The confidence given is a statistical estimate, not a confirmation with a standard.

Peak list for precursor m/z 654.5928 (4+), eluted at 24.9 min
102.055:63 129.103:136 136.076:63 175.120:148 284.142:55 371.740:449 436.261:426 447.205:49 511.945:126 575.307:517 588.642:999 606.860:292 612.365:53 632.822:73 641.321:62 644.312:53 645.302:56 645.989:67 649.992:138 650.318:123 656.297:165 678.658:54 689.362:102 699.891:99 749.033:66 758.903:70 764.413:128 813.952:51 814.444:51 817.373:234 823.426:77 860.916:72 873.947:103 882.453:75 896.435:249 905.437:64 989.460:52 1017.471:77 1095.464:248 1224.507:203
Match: MKPWYPGEVEADPETVKLVDRR (low)
Neutral mass: 2614.342 Da
Identified fragments:
102.055: imm. E
136.076: imm. Y
175.120: y1+
606.860: y10++
699.891: y12++
764.413: y13++
813.952: y14++
989.460: b8+

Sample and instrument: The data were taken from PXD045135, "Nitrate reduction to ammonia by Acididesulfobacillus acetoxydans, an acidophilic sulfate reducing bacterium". The biological material was derived from Acididesulfobacillus acetoxydans. The sample: strain: DSM 29876; material: cells; medium: anoxic basal medium with glycerol and yeast extract; time: mid-exponential phase; treatment: sulfate as electron acceptor (20 mM sulfate). The protease here was trypsin. Note that the data were acquired on Orbitrap Exploris 480 with HCD fragmentation.